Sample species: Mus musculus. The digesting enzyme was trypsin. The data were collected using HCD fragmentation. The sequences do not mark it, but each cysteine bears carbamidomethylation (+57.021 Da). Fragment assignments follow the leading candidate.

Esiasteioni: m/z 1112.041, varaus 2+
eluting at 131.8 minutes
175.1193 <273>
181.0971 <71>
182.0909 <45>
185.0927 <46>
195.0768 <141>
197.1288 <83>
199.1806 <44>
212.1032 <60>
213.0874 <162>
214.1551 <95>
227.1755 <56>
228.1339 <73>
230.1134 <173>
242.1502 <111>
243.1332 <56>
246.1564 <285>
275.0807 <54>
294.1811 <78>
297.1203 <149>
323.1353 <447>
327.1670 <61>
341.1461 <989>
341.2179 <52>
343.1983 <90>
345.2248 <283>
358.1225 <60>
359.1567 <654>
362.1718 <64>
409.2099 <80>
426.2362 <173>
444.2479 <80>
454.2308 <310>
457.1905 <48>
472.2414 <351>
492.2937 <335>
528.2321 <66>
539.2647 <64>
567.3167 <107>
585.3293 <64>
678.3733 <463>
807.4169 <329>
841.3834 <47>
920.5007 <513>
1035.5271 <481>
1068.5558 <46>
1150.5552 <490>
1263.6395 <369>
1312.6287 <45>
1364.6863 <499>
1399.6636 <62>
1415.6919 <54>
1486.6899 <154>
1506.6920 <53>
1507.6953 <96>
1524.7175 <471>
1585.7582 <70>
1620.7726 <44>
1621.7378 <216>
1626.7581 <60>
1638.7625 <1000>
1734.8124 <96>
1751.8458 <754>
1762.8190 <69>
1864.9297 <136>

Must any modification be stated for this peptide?
Negative.

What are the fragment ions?
ion	m/z
y1 +R	175.12
y2 +A	246.16
y3 +V	345.22
y4 +F	492.29
y5 +W	678.37
y6 +E	807.42
y7 +I	920.50
y8 +D	1035.53
y9 +D	1150.56
y10 +L	1263.64
y11 +T	1364.69
y12 +C	1524.72
y13 +N	1638.76
y14 +L	1751.85
y15 +I	1864.93
b3 +ETQ	359.16
b4 +I	472.24
b5 +L	585.33
y12-NH3	1507.70
y13-NH3	1621.74
y14-NH3	1734.81
b2-H2O	213.09
b3-H2O	341.15
b4-H2O	454.23
b5-H2O	567.32
b7-H2O	841.38
a4	444.25
int IL-CO	199.18
int TQ-H2O	212.10
int QI-CO	214.16
int IL	227.18
int LN	228.13
int TQ	230.11
int QI	242.15
int IE	243.13
int NC	275.08
int ILN	341.22
int TQI	343.20

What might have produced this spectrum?
  ETQILNCTLDDIEWFVAR | high